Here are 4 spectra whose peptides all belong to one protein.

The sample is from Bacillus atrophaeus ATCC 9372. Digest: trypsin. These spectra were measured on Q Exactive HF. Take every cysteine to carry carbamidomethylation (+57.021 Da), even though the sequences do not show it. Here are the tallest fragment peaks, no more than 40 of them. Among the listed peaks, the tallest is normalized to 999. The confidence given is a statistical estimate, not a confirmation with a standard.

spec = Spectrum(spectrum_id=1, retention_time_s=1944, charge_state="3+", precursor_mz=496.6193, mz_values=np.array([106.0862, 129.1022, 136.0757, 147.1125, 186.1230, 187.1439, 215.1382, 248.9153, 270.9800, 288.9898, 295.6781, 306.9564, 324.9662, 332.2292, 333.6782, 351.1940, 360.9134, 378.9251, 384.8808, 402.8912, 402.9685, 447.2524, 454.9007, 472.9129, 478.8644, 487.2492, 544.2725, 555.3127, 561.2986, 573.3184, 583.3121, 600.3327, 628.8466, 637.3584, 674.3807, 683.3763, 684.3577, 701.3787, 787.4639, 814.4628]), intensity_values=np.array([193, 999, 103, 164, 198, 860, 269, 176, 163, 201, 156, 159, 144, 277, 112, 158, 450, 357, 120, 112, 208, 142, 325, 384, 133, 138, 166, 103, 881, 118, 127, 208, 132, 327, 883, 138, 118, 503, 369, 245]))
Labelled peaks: 129.10 y1-H2O; 674.38 y6; 561.30 y5; 187.14 a2; 701.38 b6; 787.46 y7; 637.36 y11(2+); 332.23 y3; 215.14 b2; 814.46 b7; 186.12 int GK; 544.27 y5-NH3; 147.11 y1; 351.19 b6(2+); 447.25 y4; 683.38 b6-H2O; 487.25 int KETQ; 628.85 y11-NH3(2+); 573.32 b5; 684.36 b6-NH3; 555.31 b5-H2O
Candidates:
1. TLKETQILNDGKK - 99%

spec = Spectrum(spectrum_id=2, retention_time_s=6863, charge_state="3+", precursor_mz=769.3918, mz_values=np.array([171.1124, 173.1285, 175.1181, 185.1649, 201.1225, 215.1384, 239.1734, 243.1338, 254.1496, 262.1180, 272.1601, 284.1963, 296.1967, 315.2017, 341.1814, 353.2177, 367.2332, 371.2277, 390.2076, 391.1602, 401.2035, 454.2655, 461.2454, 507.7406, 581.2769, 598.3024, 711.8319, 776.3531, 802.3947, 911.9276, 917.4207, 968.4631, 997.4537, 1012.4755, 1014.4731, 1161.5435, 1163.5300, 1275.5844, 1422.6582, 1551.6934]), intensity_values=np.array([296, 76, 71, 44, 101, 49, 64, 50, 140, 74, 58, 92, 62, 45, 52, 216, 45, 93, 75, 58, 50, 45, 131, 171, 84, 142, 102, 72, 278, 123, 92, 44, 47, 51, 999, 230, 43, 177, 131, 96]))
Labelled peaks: 1014.47 y9; 171.11 b2; 802.39 y7; 1161.54 y10; 353.22 b4-H2O; 1275.58 y11; 507.74 y9(2+); 598.30 y5; 254.15 int LGT-H2O; 461.25 y4; 1422.66 y12; 911.93 y16(2+); 711.83 y12(2+); 201.12 int LS; 1551.69 y13; 371.23 b4; 284.20 b3; 917.42 y8; 581.28 y10(2+); 173.13 int LS-CO; 390.21 y3; 262.12 int FN; 776.35 y13(2+); 175.12 y1; 272.16 int LGT; 391.16 int EFN; 401.20 int GTIE; 243.13 int IE; 215.14 int TI; 997.45 y9-NH3; 968.46 y17(2+)
Candidates:
1. AVLSLGTIEFNFPDGFHANTR - 99%

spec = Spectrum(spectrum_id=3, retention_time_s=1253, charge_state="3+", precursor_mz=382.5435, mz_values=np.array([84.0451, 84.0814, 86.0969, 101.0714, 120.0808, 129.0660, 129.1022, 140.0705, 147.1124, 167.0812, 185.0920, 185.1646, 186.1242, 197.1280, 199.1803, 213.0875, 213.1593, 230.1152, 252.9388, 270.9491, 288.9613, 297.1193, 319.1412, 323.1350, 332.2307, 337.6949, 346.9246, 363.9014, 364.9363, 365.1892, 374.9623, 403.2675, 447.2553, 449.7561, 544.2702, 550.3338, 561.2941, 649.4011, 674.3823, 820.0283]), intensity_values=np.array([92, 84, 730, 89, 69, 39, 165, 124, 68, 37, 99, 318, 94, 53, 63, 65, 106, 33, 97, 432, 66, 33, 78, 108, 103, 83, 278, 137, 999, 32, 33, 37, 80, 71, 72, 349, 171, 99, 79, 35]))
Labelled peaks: 86.10 imm L/I; 561.29 y5; 129.10 y1-H2O; 332.23 y3; 84.05 imm E-H2O; 101.07 imm Q; 84.08 imm K-NH3; 337.69 y6(2+); 447.26 y4; 674.38 y6; 544.27 y5-NH3; 449.76 y8-NH3(2+); 147.11 y1; 213.09 b2-H2O
Candidates:
1. ETQILNDGKK - 99%

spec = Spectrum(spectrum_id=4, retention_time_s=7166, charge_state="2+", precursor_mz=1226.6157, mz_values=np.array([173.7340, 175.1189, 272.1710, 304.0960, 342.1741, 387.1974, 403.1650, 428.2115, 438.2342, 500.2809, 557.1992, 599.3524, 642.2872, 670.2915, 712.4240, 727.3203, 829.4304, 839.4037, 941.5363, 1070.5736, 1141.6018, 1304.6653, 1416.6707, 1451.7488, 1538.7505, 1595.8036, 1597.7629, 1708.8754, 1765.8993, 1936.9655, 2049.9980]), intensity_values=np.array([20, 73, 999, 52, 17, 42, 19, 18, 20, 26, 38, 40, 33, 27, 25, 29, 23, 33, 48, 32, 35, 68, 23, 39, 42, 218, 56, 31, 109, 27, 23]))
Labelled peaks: 272.17 y2; 1595.80 y14; 1765.90 y16; 175.12 y1; 1304.67 y11; 304.10 b3; 941.54 y8; 387.20 y3; 599.35 y5; 1451.75 y12; 557.20 b6-NH3; 1141.60 y10; 839.40 b9-H2O; 1070.57 y9; 1708.88 y15; 727.32 b8-NH3; 670.29 b7-NH3; 500.28 y4; 712.42 y6; 403.17 b4; 342.17 int NGLG
Candidates:
1. GDMVNGLGIGSFYAETQLVIDPR - 99%

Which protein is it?
Member of the processed secretome (BATR1942_16815, A0ABM5M2I9).

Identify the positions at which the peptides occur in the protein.
AVLSLGTIEFNFPDGFHANTR (58-78), TLKETQILNDGKK (85-97), ETQILNDGKK (88-97), GDMVNGLGIGSFYAETQLVIDPR (131-153).

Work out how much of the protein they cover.
Sequence coverage: 57/153 residues, 37%.